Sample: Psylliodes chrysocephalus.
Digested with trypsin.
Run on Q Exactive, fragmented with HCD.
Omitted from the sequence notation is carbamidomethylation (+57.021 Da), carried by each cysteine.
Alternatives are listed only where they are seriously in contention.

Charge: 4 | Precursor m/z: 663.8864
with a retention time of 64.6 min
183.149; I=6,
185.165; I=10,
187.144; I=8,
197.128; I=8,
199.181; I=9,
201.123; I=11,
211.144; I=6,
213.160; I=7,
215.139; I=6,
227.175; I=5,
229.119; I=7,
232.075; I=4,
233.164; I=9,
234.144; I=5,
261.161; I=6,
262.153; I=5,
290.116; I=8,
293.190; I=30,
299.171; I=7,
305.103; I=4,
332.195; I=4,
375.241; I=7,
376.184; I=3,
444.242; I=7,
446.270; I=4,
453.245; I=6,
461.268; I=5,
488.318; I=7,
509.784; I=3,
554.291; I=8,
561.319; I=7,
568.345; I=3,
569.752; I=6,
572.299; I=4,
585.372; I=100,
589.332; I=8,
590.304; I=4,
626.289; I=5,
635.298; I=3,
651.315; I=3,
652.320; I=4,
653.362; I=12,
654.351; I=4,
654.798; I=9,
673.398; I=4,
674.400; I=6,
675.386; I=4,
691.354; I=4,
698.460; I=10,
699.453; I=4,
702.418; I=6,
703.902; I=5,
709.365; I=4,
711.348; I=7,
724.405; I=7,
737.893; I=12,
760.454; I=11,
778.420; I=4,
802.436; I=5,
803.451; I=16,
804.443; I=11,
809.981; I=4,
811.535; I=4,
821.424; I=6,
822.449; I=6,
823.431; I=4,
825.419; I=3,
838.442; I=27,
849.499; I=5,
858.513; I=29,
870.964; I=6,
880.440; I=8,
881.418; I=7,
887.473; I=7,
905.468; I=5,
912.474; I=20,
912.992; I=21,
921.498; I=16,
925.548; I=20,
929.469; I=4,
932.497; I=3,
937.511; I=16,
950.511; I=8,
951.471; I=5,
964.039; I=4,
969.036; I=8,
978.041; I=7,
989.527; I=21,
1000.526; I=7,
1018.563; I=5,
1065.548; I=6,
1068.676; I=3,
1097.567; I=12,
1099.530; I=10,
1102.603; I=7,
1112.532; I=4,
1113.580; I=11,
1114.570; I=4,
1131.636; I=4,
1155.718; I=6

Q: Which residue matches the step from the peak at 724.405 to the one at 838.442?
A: The spacing of 114.037 matches asparagine (N), whose residue mass is 114.043.

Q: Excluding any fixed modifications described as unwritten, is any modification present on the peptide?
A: Nope.

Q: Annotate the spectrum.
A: 585.372 (y5), 293.190 (y5 2+), 858.513 (y17 2+), 838.442 (b8), 912.992 (b19-NH3 2+), 912.474 (b19-H2O 2+), 921.498 (b19 2+), 937.511 (b9), 653.362 (internal PKDVNV), 201.123 (internal VT), 760.454 (y15 2+), 698.460 (y6), 185.165 (internal VI-CO), 199.181 (internal II-CO), 197.128 (internal VP), 554.291 (internal PKDVN), 187.144 (internal TI-CO), 969.036 (b20-H2O 2+), 213.160 (internal VI), 978.041 (b20 2+), 488.318 (y4), 724.405 (b7), 375.241 (y3), 1155.718 (y11), 211.144 (internal IP), 215.139 (internal TI), 183.149 (internal IP-CO), 821.424 (b17 2+), 870.964 (b18 2+), 849.499 (y17-H2O 2+), 703.902 (y14 2+), 262.153 (y2), 227.175 (internal II), 809.981 (y16 2+), 675.386 (y13 2+), 811.535 (y7), 568.345 (y5-NH3), 1068.676 (y10)

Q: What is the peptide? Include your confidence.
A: GLNPKDVNVPVIGGHSGVTIIPLLSR
Match confidence: 99%

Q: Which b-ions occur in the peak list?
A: b7, b8, b9, b17, b18, b19 and b20.

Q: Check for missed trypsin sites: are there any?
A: 1, namely after K5.

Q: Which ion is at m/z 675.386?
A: The peak at m/z 675.386 is y13 2+: the last 13 residues (GHSGVTIIPLLSR), charge 2+.

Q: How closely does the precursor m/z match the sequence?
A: We calculate m/z 663.8853, so the error is +1.6 ppm.